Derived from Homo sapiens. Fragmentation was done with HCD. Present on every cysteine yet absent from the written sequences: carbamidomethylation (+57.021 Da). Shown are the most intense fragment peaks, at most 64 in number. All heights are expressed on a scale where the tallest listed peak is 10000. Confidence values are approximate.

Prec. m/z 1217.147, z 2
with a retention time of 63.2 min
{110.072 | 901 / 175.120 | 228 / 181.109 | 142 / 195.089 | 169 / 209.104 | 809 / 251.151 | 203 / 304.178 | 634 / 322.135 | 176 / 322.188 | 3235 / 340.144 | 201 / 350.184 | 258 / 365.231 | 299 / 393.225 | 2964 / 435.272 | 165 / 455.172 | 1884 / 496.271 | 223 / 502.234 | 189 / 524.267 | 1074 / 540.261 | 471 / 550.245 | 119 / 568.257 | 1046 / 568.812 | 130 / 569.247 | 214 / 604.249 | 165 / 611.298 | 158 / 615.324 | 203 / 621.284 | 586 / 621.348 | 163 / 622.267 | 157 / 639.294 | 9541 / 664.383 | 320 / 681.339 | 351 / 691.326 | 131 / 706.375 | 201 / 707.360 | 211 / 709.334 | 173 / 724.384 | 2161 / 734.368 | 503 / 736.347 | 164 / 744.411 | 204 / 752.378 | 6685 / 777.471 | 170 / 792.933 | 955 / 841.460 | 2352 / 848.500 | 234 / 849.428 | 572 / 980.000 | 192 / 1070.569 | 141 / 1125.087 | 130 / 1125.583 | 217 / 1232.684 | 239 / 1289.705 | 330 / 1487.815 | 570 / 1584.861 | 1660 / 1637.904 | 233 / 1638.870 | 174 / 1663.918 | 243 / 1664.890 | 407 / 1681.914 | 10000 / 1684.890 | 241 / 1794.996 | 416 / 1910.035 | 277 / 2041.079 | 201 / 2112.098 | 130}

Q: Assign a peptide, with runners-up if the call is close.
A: AIHAMDIPPPTGPTWALGATFIR
Assignment confidence: 0.99

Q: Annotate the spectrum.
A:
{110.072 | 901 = H immonium / 175.120 | 228 = y1+ / 181.109 | 142 = internal HA-CO / 195.089 | 169 = ? / 209.104 | 809 = internal HA / 251.151 | 203 = internal IH / 304.178 | 634 = b3-H2O+ / 322.135 | 176 = ? / 322.188 | 3235 = b3+ / 340.144 | 201 = internal HAM / 350.184 | 258 = ? / 365.231 | 299 = a4+ / 393.225 | 2964 = b4+ / 435.272 | 165 = y3+ / 455.172 | 1884 = internal HAMD / 496.271 | 223 = a5+ / 502.234 | 189 = ? / 524.267 | 1074 = b5+ / 540.261 | 471 = ? / 550.245 | 119 = ? / 568.257 | 1046 = ? / 568.812 | 130 = ? / 569.247 | 214 = ? / 604.249 | 165 = ? / 611.298 | 158 = a6+ / 615.324 | 203 = ? / 621.284 | 586 = b6-H2O+ / 621.348 | 163 = ? / 622.267 | 157 = ? / 639.294 | 9541 = b6+ / 664.383 | 320 = y6+ / 681.339 | 351 = ? / 691.326 | 131 = ? / 706.375 | 201 = ? / 707.360 | 211 = ? / 709.334 | 173 = ? / 724.384 | 2161 = a7+ / 734.368 | 503 = b7-H2O+ / 736.347 | 164 = ? / 744.411 | 204 = y14++ / 752.378 | 6685 = b7+ / 777.471 | 170 = y7+ / 792.933 | 955 = y15++ / 841.460 | 2352 = y16++ / 848.500 | 234 = y8+ / 849.428 | 572 = b8+ / 980.000 | 192 = ? / 1070.569 | 141 = ? / 1125.087 | 130 = y21++ / 1125.583 | 217 = y21++ isotope / 1232.684 | 239 = y11+ / 1289.705 | 330 = y12+ / 1487.815 | 570 = y14+ / 1584.861 | 1660 = y15+ / 1637.904 | 233 = ? / 1638.870 | 174 = ? / 1663.918 | 243 = ? / 1664.890 | 407 = y16-NH3+ / 1681.914 | 10000 = y16+ / 1684.890 | 241 = ? / 1794.996 | 416 = y17+ / 1910.035 | 277 = y18+ / 2041.079 | 201 = y19+ / 2112.098 | 130 = y20+}

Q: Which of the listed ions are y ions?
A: y1, y3, y6, y7, y8, y11, y12, y14, y15, y16, y17, y18, y19, y20 and y21.

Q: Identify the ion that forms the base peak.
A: The signal at m/z 1681.914 corresponds to y16+, namely the last 16 residues (PPPTGPTWALGATFIR), charge 1+.